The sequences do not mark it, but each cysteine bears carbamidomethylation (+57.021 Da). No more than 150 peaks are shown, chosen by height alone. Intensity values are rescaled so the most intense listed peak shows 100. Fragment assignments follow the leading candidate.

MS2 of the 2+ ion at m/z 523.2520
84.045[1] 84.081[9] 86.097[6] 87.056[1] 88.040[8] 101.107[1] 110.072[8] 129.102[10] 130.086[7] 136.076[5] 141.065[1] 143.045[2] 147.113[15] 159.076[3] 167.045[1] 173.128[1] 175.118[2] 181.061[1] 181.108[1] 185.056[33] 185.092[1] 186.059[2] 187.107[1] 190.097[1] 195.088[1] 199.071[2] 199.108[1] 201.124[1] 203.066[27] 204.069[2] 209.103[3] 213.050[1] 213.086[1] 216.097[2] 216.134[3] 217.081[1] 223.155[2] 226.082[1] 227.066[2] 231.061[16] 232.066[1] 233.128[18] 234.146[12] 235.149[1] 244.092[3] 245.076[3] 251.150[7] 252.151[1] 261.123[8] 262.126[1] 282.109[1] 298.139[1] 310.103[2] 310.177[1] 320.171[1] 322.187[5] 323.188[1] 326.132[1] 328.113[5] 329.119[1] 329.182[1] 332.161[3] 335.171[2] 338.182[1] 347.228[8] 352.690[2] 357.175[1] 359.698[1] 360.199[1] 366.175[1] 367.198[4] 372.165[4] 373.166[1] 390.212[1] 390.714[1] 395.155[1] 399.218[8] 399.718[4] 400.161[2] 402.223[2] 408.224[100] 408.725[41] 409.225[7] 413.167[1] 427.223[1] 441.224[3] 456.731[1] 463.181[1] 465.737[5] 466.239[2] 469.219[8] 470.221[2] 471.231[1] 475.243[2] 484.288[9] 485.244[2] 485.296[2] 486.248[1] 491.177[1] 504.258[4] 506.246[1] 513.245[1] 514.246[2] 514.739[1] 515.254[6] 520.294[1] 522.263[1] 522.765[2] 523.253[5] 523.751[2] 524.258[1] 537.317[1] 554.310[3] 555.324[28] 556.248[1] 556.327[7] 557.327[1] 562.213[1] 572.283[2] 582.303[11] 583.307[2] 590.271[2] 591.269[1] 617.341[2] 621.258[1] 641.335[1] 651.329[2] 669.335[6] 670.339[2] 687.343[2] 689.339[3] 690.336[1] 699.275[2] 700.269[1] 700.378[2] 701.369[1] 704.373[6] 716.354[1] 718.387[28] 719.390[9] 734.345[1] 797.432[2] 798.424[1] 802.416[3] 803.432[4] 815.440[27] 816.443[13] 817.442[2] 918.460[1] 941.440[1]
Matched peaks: 147.11 = y1, 234.15 = y2, 347.23 = y3, 484.29 = y4, 555.32 = y5, 718.39 = y6, 359.70 = y6^2, 815.44 = y7, 408.22 = y7^2, 465.74 = y8^2, 231.06 = b2, 328.11 = b3, 491.18 = b4, 562.21 = b5, 699.28 = b6, 129.10 = y1-H2O, 130.09 = y1-NH3, 216.13 = y2-H2O, 537.32 = y5-H2O, 700.38 = y6-H2O, 797.43 = y7-H2O, 399.22 = y7-H2O^2, 456.73 = y8-H2O^2, 213.05 = b2-H2O, 310.10 = b3-H2O, 88.04 = a1, 203.07 = a2, 463.18 = a4, 514.25 = parent-H2O^2, 514.74 = parent-NH3^2, 523.25 = parent^2, 173.13 = LS-CO internal, 181.11 = AH-CO internal, 185.09 = DP-CO internal, 201.12 = LS internal, 209.10 = AH internal, 213.09 = DP internal, 223.16 = HL-CO internal, 233.13 = PY-CO internal, 251.15 = HL internal, 261.12 = PY internal, 320.17 = HLS-H2O internal, 322.19 = AHL internal, 332.16 = PYA internal, 338.18 = HLS internal, 372.17 = YAH internal, 469.22 = PYAH internal, 582.30 = PYAHL internal, 669.34 = PYAHLS internal, 84.08 = imm(K-NH3), 86.10 = imm(L/I), 101.11 = imm(K), 110.07 = imm(H), 136.08 = imm(Y), 204.07 = a2 M+1, 232.07 = b2 M+1, 235.15 = y2 M+1, 252.15 = HL internal M+1, 262.13 = PY internal M+1, 323.19 = AHL internal M+1, 329.12 = b3 M+1, 360.20 = y6^2 M+1, 373.17 = YAH internal M+1, 399.72 = y7-H2O^2 M+1, 408.73 = y7^2 M+1, 409.23 = y7^2 M+2, 466.24 = y8^2 M+1, 470.22 = PYAH internal M+1, 485.30 = y4 M+1, 523.75 = parent^2 M+1, 556.33 = y5 M+1, 557.33 = y5 M+2, 583.31 = PYAHL internal M+1, 670.34 = PYAHLS internal M+1, 719.39 = y6 M+1, 816.44 = y7 M+1, 817.44 = y7 M+2
Peptide: DDPYAHLSK (confidence 99%)
Mods: none
Chemical formula: C46H68N12O16
Matched intensity: 80%
Cleavages seen: 8 of 8
From protein: ATP-binding cassette sub-family F member 1 (ABCF1, Q8NE71)
Species: Homo sapiens

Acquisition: The specimen is from Homo sapiens. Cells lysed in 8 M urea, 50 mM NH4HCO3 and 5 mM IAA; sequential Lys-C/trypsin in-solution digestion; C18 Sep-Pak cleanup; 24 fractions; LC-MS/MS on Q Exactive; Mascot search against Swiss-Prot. Fragmentation: HCD.